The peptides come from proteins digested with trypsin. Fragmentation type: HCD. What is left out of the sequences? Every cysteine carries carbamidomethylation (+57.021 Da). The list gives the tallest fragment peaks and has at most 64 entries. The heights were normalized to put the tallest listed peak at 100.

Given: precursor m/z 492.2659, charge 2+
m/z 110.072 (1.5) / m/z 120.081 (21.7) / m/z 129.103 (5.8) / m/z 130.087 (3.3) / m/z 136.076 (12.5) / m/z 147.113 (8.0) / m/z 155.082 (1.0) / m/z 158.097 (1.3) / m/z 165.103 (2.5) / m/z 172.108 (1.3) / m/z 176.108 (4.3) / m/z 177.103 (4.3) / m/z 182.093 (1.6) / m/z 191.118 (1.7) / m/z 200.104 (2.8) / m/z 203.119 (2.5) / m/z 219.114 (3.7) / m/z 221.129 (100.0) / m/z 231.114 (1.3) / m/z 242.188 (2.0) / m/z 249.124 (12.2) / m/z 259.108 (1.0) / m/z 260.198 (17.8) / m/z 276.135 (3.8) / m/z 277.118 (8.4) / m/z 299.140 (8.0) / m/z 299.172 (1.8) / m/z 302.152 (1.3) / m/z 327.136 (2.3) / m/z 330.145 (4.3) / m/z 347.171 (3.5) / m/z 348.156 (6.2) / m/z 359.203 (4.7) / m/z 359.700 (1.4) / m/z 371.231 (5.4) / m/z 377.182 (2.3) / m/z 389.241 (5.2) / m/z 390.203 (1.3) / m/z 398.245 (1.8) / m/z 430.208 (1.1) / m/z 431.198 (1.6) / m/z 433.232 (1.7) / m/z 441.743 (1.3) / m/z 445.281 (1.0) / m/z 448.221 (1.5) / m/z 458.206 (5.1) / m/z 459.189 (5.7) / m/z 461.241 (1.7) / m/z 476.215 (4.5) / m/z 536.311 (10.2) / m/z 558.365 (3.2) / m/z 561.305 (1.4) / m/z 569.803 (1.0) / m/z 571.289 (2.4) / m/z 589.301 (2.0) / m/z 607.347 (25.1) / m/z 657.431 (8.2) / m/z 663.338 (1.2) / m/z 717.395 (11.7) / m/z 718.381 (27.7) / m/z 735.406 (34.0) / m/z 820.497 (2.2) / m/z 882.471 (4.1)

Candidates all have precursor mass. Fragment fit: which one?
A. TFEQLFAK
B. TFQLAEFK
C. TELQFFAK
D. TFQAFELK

D, sequence TFQAFELK. Ion matches (b and y): 5 for A, 8 for B, 3 for C and 11 for D.

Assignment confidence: 99%
Ion assignments: 120.081 = imm. F, 129.103 = y1-H2O, 130.087 = y1-NH3, 147.113 = y1, 172.108 = QA-CO internal, 191.118 = AF-CO internal, 200.104 = QA internal, 219.114 = AF internal, 221.129 = a2, 231.114 = b2-H2O, 242.188 = y2-H2O, 249.124 = b2, 259.108 = FE-H2O internal, 260.198 = y2, 276.135 = FQ internal, 277.118 = FE internal, 330.145 = AFE-H2O internal, 347.171 = FQA internal, 348.156 = AFE internal, 359.203 = y6-H2O++, 371.231 = y3-H2O, 377.182 = b3, 389.241 = y3, 390.203 = FEL internal, 430.208 = b4-H2O, 431.198 = b4-NH3, 433.232 = y7-NH3++, 441.743 = y7++, 448.221 = b4, 461.241 = AFEL internal, 476.215 = QAFE internal, 536.311 = y4, 607.347 = y5, 717.395 = y6-H2O, 718.381 = y6-NH3, 735.406 = y6, 882.471 = y7